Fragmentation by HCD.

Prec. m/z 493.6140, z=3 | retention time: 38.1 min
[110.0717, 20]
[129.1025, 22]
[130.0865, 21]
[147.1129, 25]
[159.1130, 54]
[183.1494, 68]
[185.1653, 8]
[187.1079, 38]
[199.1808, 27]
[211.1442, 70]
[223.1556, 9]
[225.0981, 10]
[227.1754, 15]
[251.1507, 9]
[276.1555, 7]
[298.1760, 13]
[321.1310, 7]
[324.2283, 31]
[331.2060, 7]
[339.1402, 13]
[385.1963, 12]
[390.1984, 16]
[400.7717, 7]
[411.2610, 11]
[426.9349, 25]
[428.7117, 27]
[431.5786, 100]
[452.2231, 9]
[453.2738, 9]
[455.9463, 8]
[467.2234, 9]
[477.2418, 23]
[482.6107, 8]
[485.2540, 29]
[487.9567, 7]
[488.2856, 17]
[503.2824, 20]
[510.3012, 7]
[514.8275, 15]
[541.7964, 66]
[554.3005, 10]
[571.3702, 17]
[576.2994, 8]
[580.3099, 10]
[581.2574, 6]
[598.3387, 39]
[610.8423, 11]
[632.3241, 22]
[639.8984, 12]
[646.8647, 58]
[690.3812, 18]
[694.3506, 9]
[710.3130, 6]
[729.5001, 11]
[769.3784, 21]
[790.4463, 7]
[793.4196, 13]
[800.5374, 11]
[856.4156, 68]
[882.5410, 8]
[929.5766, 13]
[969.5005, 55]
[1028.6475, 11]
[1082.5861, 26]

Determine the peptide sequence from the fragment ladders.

The precursor's neutral mass is 1477.820 Da, given m/z 493.6140 and charge 3+.

y ions in order from the C-terminus, measured from water plus a proton (19.018):
y1 147.1129: +128.0951 = K
y2 276.1555: +129.0426 = tentatively E
y3 390.1984: +114.0429 = N
y4 503.2824: +113.0840 = L/I
y5 632.3241: +129.0417 = E
y6 769.3784: +137.0543 = H
y7 856.4156: +87.0372 = S
y8 969.5005: +113.0849 = L/I
y9 1082.5861: +113.0856 = L/I
From the last y ion up to MH+: 396.24 = unidentified residues

Together the steps give [gap 396.24]LLSHELN[gap 129.0426]K, with each open stretch written as its mass. Each L may be isoleucine.

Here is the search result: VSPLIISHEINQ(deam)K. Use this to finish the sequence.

Gap 396.24 -> VSPL (396.237)
Gap 129.0426 -> Q(deam) (129.043)
Total: 1477.814 Da calculated, 1477.820 Da from the precursor.

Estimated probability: 0.95
Peaks accounted for: y11³⁺ 431.5786, internal-PL 211.1442, internal-PL-CO 183.1494, y7 856.4156, y9²⁺ 541.7964, y11²⁺ 646.8647, y8 969.5005, a2 159.1130, y10²⁺ 598.3387, b2 187.1079, internal-PLI 324.2283, y8²⁺ 485.2540, internal-LI-CO 199.1808, y7²⁺ 428.7117, y9 1082.5861, y1 147.1129, y5 632.3241, y1-H2O 129.1025, y1-NH3 130.0865, y6 769.3784, y4 503.2824, H immonium 110.0717, y12²⁺ 690.3812, y3 390.1984, internal-LI 227.1754, internal-SPL 298.1760, y6²⁺ 385.1963, internal-SPLI 411.2610, internal-SH 225.0981, internal-ISHE 467.2234, y2 276.1555